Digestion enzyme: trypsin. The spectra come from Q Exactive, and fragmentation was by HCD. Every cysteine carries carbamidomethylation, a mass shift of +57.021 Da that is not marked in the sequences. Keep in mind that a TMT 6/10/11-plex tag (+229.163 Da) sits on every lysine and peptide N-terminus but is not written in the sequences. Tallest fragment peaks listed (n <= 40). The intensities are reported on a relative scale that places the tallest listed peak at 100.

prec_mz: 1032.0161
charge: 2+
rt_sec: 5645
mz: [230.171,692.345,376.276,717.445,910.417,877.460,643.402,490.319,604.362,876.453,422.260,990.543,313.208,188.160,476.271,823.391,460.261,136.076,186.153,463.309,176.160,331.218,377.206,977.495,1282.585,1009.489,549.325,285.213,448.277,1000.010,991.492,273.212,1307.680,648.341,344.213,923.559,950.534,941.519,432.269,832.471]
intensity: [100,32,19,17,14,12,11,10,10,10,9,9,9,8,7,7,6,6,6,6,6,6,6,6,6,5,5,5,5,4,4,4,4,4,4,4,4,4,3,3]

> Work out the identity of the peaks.
  376.276 y1
  490.319 y2
  604.362 y3
  717.445 y4
  832.471 y5
  990.543 y7
  1307.680 y10
  377.206 b1
  476.271 b2-CH4SO
  692.345 b4-CH4SO
  823.391 b5-CH4SO
  910.417 b6-CH4SO
  1009.489 b7-CH4SO
  1282.585 b10-CH4SO
  1000.010 precursor-CH4SO^2
  136.076 Imm-Y
  230.171 intact tag

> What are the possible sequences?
{"M[Oxidation]YTDMSVSADLNNK": 0.99}

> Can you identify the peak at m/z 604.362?
Peak at m/z 604.362, assigned y3: the last 3 residues (NNK), charge 1+.